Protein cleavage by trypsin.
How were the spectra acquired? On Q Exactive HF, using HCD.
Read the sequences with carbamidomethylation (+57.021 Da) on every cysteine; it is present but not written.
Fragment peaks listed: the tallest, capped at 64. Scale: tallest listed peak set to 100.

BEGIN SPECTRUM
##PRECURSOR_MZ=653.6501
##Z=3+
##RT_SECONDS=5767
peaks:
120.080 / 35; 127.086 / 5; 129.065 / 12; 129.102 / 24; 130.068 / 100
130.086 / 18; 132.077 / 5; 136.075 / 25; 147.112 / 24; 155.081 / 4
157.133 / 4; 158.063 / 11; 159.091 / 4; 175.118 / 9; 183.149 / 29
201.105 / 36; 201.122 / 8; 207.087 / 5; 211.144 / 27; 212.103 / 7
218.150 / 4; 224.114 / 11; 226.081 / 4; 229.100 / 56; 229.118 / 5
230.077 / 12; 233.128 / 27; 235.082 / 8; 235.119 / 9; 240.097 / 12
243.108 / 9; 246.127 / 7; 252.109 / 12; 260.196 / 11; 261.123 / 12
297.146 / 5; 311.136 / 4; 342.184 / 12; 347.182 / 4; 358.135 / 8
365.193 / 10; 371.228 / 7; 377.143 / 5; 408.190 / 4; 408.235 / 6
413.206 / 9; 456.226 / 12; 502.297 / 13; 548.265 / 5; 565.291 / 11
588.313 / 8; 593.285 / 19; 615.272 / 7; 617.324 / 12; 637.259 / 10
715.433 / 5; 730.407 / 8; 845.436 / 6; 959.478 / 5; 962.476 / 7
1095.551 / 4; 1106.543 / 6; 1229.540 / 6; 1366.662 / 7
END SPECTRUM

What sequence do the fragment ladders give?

Given a precursor m/z of 653.6501 and a charge of 3+, the neutral mass equals 1957.928 Da.

y series, reading in from the C-terminus, initial value water plus a proton (19.018):
y1 147.112: +128.094 = K
y2 260.196: +113.084 = L/I
y4 502.297: +242.101 = a mass that would fit N + Q
y5 617.324: +115.027 = D
y6 730.407: +113.083 = L/I
y7 845.436: +115.029 = D
y8 959.478: +114.042 = N
y9 1106.543: +147.065 = F
y11 1366.662: +260.119 = a mass that would fit L/I + M(+15.99), or P + Y
Intact peptide (MH+) less the final y ion: 592.27 = unidentified residues

Reading the b ions from the N-terminus, with a proton (1.007) as the start:
b1 158.063: +157.056 = M with the terminal +26.02
b2 229.100: +71.037 = A
b3 342.184: +113.084 = L/I
b4 456.226: +114.042 = N
b5 593.285: +137.059 = H
b ion 1229.540: +636.255 = unidentified residues

These singly charged ions give only part of the sequence: [+26.0157]-MALNH[gap 260.119]FNDLD[gap 242.101]LK. Any L could be I.

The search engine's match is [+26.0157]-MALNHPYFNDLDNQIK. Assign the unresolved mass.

Gap 260.119 -> PY (260.116)
Gap 242.101 -> NQ (242.102)
The peptide's calculated mass is 1957.936 Da.

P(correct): 90%
Peak annotations: 147.11: y1; 260.20: y2; 502.30: y4; 617.32: y5; 730.41: y6; 845.44: y7; 959.48: y8; 1106.54: y9; 1366.66: y11; 158.06: b1; 229.10: b2; 342.18: b3; 456.23: b4; 593.29: b5; 297.15: b5^2; 1229.54: b10; 615.27: b10^2; 129.10: y1-18; 130.09: y1-17; 371.23: y3-17; 130.07: a1; 201.11: a2; 565.29: a5; 201.12: int DL-28; 224.11: int NH-28; 229.12: int DL; 230.08: int ND; 233.13: int PY-28; 235.12: int HP; 243.11: int NQ; 252.11: int NH; 261.12: int PY; 311.14: int YF; 358.14: int DNQ; 365.19: int LNH; 377.14: int FND; 408.19: int PYF; 637.26: int PYFND; 120.08: imm F; 136.08: imm Y